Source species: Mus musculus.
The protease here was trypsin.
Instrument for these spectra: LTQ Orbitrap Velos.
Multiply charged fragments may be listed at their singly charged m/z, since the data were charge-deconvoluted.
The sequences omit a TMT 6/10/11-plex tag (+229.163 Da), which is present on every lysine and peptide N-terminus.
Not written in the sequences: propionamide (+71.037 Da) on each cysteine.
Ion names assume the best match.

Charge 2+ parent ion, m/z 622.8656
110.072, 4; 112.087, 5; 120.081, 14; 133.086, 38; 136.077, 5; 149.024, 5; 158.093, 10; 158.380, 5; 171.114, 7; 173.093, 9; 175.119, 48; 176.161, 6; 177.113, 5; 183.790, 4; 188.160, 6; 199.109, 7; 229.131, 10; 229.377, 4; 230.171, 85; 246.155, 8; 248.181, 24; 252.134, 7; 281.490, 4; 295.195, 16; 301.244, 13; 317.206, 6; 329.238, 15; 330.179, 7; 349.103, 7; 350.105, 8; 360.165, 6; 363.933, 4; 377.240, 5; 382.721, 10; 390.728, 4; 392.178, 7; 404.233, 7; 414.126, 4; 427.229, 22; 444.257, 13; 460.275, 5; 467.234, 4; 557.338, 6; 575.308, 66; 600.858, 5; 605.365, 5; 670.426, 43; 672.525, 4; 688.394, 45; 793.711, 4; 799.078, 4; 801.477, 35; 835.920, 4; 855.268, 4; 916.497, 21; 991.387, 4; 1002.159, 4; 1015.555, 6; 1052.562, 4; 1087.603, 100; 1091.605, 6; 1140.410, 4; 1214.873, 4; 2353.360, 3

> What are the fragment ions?
y1 +R at 175.12; y2 +A at 246.16; y4 +PT at 444.26; y5 +L at 557.34; y6 +L at 670.43; y8 +MD at 916.50; b1 +V at 329.24; b2 +M at 460.28; b3 +D at 575.31; b4 +L at 688.39; b5 +L at 801.48; y1-NH3 at 158.09; y2-NH3 at 229.13; y3-NH3 at 330.18; y4-NH3 at 427.23; a1 at 301.24; int PT-CO at 171.11; int TA at 173.09; int PT at 199.11; imm(R-NH3) at 112.09; tag ion at 230.17

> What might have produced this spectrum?
VMDLLPTAR, probability 0.99